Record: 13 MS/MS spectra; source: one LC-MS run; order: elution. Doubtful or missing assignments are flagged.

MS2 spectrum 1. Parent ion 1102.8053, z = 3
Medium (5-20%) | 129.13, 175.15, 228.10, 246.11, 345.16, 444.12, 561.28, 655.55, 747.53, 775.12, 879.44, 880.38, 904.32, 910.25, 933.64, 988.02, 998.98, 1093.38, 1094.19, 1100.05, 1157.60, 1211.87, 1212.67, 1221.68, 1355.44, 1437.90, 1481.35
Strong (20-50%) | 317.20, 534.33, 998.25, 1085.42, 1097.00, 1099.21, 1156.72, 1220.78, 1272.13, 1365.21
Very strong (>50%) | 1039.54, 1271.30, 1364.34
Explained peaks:
  175.15 y1
  534.33 y5
  879.44 y8
  933.64 y16^2
  998.25 y17^2
  1099.21 y19^2
  1220.78 y21^2
  1271.30 y22^2
  1364.34 y23^2
  1437.90 y24^2
  1481.35 y25^2
  988.02 y25^3
  246.11 b3
  345.16 b4
  228.10 b3-H2O
  561.28 b6-H2O
  317.20 a4
  1156.72 y20^2 or b20^2
  880.38 y8 isotope
Top candidate: STGVSFWTQDSDENEQERQSDTEDGSSKR at M+1, 45%; or STGVSFWTQ(deam)DSDENEQERQSDTEDGSSKR, 10%; or STGVSFWTQDSDENEQERQ(deam)SDTEDGSSKR, 10%; or STGVSFWTQDSDENEQ(deam)ERQSDTEDGSSKR, 10%; or none of these, 25%

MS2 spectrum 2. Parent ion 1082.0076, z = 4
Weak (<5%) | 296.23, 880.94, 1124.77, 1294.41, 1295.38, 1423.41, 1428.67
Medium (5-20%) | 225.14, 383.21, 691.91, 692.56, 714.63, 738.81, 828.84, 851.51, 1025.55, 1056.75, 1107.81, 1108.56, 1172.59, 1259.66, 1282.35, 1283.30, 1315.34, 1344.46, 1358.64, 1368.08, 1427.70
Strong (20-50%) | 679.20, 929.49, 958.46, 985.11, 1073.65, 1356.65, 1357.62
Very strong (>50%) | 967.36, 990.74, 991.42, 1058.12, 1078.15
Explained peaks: none
Top candidate: no confident match

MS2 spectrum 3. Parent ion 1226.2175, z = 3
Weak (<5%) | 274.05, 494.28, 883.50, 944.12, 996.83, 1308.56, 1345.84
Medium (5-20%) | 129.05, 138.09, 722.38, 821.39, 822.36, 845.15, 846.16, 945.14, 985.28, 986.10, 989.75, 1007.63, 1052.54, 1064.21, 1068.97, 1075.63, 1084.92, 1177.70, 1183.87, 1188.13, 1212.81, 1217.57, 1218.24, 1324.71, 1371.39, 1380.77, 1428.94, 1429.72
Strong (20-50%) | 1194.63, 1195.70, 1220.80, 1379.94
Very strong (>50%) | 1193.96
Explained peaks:
  138.09 y2^2
  986.10 y28^3
  494.28 b4
  722.38 b6
  821.39 b7
  1075.63 b21^2
  274.05 b2-H2O
  1177.70 b33^3 or y33-H2O^3
  1379.94 y26^2 or y27-H3PO4^2
  1193.96 precursor-H3PO4^3
  822.36 b7 isotope
Top candidate: KYSDVEVPASVTGHSFASDGDSGTCS(ph)PLRHSFQK, 30%; or KYSDVEVPASVTGHSFASDGDSGTCSPLRHS(ph)FQK, 10%; or KYSDVEVPASVTGHSFASDGDS(ph)GTCSPLRHSFQK, 5%; or none of these, 55%
Too few site-determining ions to place the modification firmly.

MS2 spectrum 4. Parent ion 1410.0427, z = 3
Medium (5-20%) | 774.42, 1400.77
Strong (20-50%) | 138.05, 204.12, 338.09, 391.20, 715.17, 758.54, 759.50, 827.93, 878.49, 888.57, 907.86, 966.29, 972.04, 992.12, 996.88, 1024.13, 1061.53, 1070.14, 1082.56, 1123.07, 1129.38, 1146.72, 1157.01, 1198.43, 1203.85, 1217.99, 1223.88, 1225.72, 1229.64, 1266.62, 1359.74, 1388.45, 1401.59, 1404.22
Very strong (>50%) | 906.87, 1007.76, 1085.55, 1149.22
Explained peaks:
  391.20 y3
  1007.76 y19^2
  1149.22 y22^2
  338.09 b3
  715.17 b14^2
  827.93 b16^2
  966.29 b18^2
  1266.62 b25-H2O^2
  1388.45 b27-H2O^2
Top candidate: SLHTASPSHGIQVLPEYLPADAPAPDQTDSSGQKKPDPFK at M+1, 55%; or none of these, 45%

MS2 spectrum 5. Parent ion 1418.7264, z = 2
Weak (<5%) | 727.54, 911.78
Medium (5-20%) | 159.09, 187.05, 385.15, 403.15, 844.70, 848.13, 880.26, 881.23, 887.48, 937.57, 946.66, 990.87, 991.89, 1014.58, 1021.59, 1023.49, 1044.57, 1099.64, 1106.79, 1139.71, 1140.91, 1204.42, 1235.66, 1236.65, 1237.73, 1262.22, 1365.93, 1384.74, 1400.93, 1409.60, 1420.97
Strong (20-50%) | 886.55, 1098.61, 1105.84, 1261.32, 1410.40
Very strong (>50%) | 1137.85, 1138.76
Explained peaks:
  886.55 y8
  1098.61 y10
  1235.66 y11
  911.78 y16^2
  1204.42 y21^2
  1014.58 b9
  1384.74 b12
  887.48 y8 isotope
  1099.64 y10 isotope
  1236.65 y11 isotope
Top candidate: LSDLQKEAEKLESEHPDQAQAILSR at M+1, 65%; or LSDLQKEAEKLESEHPDQAQ(deam)AILSR, 10%; or LSDLQKEAEKLESEHPDQ(deam)AQAILSR, 10%; or none of these, 15%

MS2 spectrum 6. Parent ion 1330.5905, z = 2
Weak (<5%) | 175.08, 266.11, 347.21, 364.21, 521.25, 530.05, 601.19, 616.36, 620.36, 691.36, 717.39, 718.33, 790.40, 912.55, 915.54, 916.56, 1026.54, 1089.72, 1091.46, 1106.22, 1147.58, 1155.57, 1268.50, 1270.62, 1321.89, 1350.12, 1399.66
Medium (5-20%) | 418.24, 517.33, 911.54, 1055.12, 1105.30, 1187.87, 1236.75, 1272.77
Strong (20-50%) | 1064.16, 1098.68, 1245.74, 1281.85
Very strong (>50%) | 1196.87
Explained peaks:
  175.08 y1
  347.21 y3
  418.24 y4
  517.33 y5
  616.36 y6
  717.39 y7
  911.54 y9
  1026.54 y10
  1155.57 y11
  1270.62 y12
  1399.66 y13
  1064.16 y20^2
  1147.58 y21^2
  1245.74 y23^2
  718.33 b7
  1055.12 y20-H2O^2
  1098.68 y21-H3PO4^2
  1187.87 y22-H2O^2
  1236.75 y23-H2O^2
  620.36 b7-H3PO4
  691.36 b8-H3PO4
  790.40 b9-H3PO4
  1196.87 y22^2 or y23-H3PO4^2
  1281.85 precursor-H3PO4^2
  912.55 y9 isotope
Top candidate: AVPVS(ph)PSAVEEDEDEDGHTVVATAR, 85%; or AVPVSPS(ph)AVEEDEDEDGHTVVATAR, 10%
Too few site-determining ions to place the modification firmly.
Elemental formula: C107H171N30O47P

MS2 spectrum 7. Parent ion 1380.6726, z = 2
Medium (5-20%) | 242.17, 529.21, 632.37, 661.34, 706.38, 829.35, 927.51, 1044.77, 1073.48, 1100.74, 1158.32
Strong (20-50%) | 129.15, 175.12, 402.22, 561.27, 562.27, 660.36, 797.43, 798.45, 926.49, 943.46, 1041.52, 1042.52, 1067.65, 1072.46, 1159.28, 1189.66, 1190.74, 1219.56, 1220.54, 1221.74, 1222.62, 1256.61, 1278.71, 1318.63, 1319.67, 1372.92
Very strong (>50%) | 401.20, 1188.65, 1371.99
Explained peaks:
  175.12 y1
  401.20 y3
  529.21 y4
  829.35 y6
  943.46 y7
  1072.46 y8
  1219.56 y9
  1318.63 y10
  561.27 b5
  660.36 b6
  797.43 b7
  926.49 b8
  1041.52 b9
  632.37 a6
  1371.99 precursor-NH3^2
  661.34 b6 isotope
  927.51 b8 isotope
  1042.52 b9 isotope
  1073.48 y8 isotope
Top candidate: GFIKDVHEDSLTVVFENNWQPER at M+1, 45%; or GFIKDVHEDSLTVVFEN(deam)NWQPER, 20%; or none of these, 35%
The 1 Da shift has two readings: isotope or deamidation.

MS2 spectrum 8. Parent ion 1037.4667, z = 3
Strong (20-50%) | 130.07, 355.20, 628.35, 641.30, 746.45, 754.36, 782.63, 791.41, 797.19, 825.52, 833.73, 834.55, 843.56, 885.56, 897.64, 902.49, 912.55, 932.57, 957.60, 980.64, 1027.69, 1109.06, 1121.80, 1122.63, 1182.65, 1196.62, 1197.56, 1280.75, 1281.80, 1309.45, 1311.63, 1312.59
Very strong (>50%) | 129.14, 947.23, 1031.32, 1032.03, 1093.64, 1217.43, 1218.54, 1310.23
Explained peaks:
  641.30 y5
  754.36 y6
  1093.64 y9
  1196.62 y10
  1311.63 y11
  833.73 y14^2
  947.23 y16^2
  1280.75 y21^2
  902.49 b8
  1217.43 b10
  843.56 b14^2
  957.60 b16^2
  1121.80 b19^2
  129.14 y1-H2O
  1031.32 precursor-H2O^3
  1197.56 y10 isotope
  1218.54 b10 isotope
  1312.59 y11 isotope
Top candidate: GFSEEHNTWEPEKNLDCPELISEFMK at M+1, 65%; or GFSEEHNTWEPEKN(deam)LDCPELISEFMK, 15%; or none of these, 20%
The 1 Da shift has two readings: isotope or deamidation.

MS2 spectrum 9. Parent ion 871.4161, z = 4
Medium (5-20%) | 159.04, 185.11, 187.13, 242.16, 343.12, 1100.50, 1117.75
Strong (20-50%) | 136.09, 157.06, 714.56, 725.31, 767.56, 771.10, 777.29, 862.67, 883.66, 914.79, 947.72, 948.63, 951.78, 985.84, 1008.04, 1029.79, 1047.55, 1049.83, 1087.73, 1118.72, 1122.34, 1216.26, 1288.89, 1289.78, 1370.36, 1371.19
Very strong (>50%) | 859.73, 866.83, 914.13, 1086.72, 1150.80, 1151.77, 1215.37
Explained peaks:
  883.66 y15^2
  947.72 y16^2
  1029.79 y17^2
  1122.34 y19^2
  1150.80 y20^2
  1215.37 y21^2
  1288.89 y22^2
  1370.36 y23^2
  914.13 y23^3
  951.78 y24^3
  985.84 y25^3
  1047.55 y26^3
  1100.50 y28^3
  185.11 b2
  242.16 b3
  343.12 b4
  157.06 a2 or y1-H2O
  725.31 b7-H2O or y18^3
  859.73 b15^2 or y22^3
  866.83 precursor-H2O^4
  136.09 immonium Y
  159.04 immonium W
Top candidate: SPGTWTIYFEGADYESHLMREN(deam)AELAQPLR, 35%; or SPGTWTIYFEGADYESHLMRENAELAQ(deam)PLR, 35%; or SPGTWTIYFEGADYESHLMRENAELAQPLR at M+1, 10%; or none of these, 20%

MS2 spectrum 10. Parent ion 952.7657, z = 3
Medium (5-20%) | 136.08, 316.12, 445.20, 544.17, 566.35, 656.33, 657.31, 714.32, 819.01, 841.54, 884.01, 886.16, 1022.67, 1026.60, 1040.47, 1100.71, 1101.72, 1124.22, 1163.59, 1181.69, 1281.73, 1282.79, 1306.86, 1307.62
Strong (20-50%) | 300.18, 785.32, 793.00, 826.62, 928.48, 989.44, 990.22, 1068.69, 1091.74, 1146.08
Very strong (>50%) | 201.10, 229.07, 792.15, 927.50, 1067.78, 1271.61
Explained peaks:
  566.35 y6
  927.50 y9
  1026.60 y10
  1163.59 y11
  1307.62 y13
  792.15 y15^2
  1022.67 y18^2
  1100.71 y20^2
  229.07 b2
  300.18 b3
  544.17 b5
  714.32 b7
  1146.08 b20^2
  1091.74 y20-H2O^2
  201.10 a2
  136.08 immonium Y
  928.48 y9 isotope
Top candidate: VEAEDLGVYYC(diox)FQGSHVPYTFGGGTK, 35%; or none of these, 65%

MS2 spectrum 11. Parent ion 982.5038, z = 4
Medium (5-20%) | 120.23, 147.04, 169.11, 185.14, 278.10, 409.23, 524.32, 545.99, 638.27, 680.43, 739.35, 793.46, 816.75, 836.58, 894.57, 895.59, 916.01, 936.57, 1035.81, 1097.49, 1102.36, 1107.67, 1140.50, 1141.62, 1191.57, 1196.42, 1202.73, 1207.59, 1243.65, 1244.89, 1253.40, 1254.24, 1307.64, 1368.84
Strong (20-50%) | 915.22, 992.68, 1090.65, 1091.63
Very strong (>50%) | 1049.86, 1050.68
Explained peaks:
  147.04 y1
  524.32 y4
  680.43 y6
  793.46 y7
  894.57 y8
  1090.65 y10
  545.99 y10^2
  1191.57 y11
  915.22 y17^2
  1097.49 b9
  936.57 b16^2
  1049.86 b18^2
  1196.42 b21^2
  1254.24 b22^2
  1368.84 b24^2
  1102.36 b30^3
  120.23 immonium F
  895.59 y8 isotope
  1091.63 y10 isotope
Top candidate: REDYFGITN(deam)LVEHPAQLNPPVDNDTPVTLGVYLTK, 70%; or none of these, 30%

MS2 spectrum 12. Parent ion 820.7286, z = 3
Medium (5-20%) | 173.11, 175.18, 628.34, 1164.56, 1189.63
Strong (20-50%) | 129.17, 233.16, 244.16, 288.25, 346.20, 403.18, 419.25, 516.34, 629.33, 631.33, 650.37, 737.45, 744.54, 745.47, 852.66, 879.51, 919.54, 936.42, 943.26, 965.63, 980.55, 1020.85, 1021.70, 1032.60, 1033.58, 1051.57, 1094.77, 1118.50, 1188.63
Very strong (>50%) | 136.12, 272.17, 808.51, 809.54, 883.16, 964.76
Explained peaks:
  919.54 y8
  1032.60 y9
  1188.63 y11
  964.76 y17^2
  1021.70 y18^2
  1094.77 y19^2
  173.11 b2
  272.17 b3
  419.25 b4
  129.17 y1-H2O
  244.16 a3
  1164.56 y21-NH3^2 or y21-H2O^2
  136.12 immonium Y
  1033.58 y9 isotope
  1189.63 y11 isotope
Top candidate: DGVFLYFEDN(deam)AGVIVNNKGEMK, 65%; or DGVFLYFEDNAGVIVN(deam)NKGEMK, 5%; or DGVFLYFEDNAGVIVNN(deam)KGEMK, 5%; or none of these, 25%
Too few site-determining ions to place the modification firmly.

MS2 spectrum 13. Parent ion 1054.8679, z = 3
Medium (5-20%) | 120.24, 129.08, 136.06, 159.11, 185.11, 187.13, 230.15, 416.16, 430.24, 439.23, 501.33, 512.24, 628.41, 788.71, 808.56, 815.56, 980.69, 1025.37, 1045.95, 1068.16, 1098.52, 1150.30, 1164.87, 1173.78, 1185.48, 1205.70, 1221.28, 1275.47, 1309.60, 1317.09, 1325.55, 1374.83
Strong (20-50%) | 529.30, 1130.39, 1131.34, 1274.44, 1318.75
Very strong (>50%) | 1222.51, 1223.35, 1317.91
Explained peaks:
  788.71 y13^2
  1025.37 y17^2
  1130.39 y19^2
  1173.78 y20^2
  1222.51 y21^2
  1317.09 y23^2
  187.13 b2
  416.16 b4
  529.30 b5
  129.08 y1-H2O
  512.24 b5-NH3
  1309.60 b13-NH3
  159.11 a2
  136.06 immonium Y
Top candidate: SVDNLSCPSPLNVMEPVTELIREQSYLK at M+1, 80%; or SVDNLSCPSPLN(deam)VMEPVTELIREQSYLK, 5%; or SVDNLSCPSPLNVMEPVTELIREQ(deam)SYLK, 5%
The 1 Da shift has two readings: isotope or deamidation.

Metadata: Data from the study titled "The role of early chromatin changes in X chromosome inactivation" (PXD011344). The biological material was derived from Mus musculus. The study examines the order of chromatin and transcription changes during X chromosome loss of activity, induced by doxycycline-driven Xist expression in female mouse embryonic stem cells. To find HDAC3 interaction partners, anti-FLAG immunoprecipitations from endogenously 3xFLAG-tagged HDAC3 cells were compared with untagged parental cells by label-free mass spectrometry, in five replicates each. Experimental condition: strain: TX1072 female embryonic stem cell line or derived clone; material: embryonic stem cell nuclear extract; extract: anti-FLAG immunoprecipitation, on-bead digest. Digestion was done with trypsin. The instrument in this experiment was Orbitrap Fusion; ions were fragmented by HCD. MS2 resolution: low (0.5 m/z tolerance).